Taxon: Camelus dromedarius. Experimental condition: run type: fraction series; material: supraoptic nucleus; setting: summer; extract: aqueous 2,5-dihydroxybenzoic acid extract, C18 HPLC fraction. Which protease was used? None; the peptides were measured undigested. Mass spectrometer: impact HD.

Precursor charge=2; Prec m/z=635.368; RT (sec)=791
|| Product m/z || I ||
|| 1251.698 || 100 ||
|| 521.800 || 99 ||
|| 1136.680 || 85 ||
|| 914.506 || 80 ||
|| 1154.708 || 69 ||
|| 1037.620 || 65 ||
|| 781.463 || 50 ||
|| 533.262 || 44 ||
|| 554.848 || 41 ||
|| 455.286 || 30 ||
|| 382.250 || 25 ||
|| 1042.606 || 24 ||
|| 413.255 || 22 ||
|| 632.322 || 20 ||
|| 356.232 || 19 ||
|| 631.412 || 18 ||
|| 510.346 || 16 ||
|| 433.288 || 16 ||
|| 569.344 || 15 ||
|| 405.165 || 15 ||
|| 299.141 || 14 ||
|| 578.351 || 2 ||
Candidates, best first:
#1 NLKGPKVKGDVD: 0.99
PTMs: none | Elemental formula: C55H96N16O18 | Monoisotopic mass: 1268.7089 Da | Bond coverage: 9 of 11 | Observed mass: 1268.721 Da | Residues the ladder does not order: P5-K6, G9-D10
Annotation:
y(4)	405.165
y(5)	533.262
y(6)	632.322
y(9)	914.506
y(10)	1042.606
y(10)(2+)	521.800
y(11)(2+)	578.351
b(3)	356.232
b(4)	413.255
b(8)(2+)	433.288
b(10)	1037.620
b(11)	1136.680
y(11)-H2O(2+)	569.344
int(GPKV)	382.250
int(PKVKG)	510.346